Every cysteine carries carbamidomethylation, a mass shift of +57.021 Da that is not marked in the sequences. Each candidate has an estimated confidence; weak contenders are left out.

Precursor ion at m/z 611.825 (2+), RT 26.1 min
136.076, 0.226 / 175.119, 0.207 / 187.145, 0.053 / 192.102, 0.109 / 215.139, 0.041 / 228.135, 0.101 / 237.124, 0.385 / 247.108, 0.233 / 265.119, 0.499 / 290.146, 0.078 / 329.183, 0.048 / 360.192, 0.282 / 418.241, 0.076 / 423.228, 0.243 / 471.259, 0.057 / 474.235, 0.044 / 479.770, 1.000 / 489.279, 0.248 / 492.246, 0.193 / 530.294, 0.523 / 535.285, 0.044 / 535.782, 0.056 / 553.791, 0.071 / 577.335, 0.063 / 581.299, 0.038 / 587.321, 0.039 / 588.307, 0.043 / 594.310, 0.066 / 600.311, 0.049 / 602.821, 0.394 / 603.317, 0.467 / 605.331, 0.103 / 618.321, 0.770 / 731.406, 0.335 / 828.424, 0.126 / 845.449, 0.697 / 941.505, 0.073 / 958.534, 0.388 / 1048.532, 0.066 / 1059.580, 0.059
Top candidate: YTINIEAKDR
Estimated probability: 99%
PTMs: none
Elemental formula: C53H87N15O18
Matched intensity: 95%
Neutral mass: 1221.635 Da
Labelled peaks:
* 136.08 = Imm-Y
* 175.12 = y1
* 187.15 = internal-TI-CO
* 215.14 = internal-TI
* 228.14 = internal-IN
* 237.12 = a2
* 247.11 = b2-H2O
* 265.12 = b2
* 290.15 = y2
* 329.18 = internal-TIN
* 360.19 = b3-H2O
* 418.24 = y3
* 423.23 = y7++
* 474.24 = b4-H2O
* 479.77 = y8++
* 489.28 = y4
* 492.25 = b4
* 530.29 = y9++
* 577.34 = a5
* 587.32 = b5-H2O
* 588.31 = b5-NH3
* 600.31 = y5-H2O
* 602.82 = precursor-H2O++
* 603.32 = precursor-NH3++
* 605.33 = b5
* 618.32 = y5
* 731.41 = y6
* 828.42 = y7-NH3
* 845.45 = y7
* 941.51 = y8-NH3
* 958.53 = y8
* 1048.53 = b9
* 1059.58 = y9

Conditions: Precursors were fragmented using HCD. Material: synthetic peptides.